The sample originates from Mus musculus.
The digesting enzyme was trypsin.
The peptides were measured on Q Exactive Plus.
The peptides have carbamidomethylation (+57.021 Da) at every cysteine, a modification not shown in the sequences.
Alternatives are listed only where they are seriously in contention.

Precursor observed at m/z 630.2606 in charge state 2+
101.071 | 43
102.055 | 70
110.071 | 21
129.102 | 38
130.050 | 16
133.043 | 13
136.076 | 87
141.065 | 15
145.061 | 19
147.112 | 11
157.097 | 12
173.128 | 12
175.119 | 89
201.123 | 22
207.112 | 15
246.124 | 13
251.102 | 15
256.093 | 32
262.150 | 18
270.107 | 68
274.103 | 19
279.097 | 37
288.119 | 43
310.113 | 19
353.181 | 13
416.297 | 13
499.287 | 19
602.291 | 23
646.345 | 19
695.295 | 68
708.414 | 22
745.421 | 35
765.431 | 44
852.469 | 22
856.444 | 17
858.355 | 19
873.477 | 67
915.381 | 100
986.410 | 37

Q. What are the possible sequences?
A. GSEAGYCCLSR (0.99)

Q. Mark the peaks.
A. {"102.055": "imm E", "133.043": "imm C(cam)", "136.076": "imm Y", "145.061": "b2+", "175.119": "y1+", "256.093": "b3-H2O+", "262.150": "y2+", "270.107": "int. SEA-H2O", "274.103": "b3+", "288.119": "int. SEA", "695.295": "y5+", "858.355": "y6+", "915.381": "y7+", "986.410": "y8+"}

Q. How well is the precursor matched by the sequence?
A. The deviation from the calculated m/z of 630.2608 is -0.3 ppm.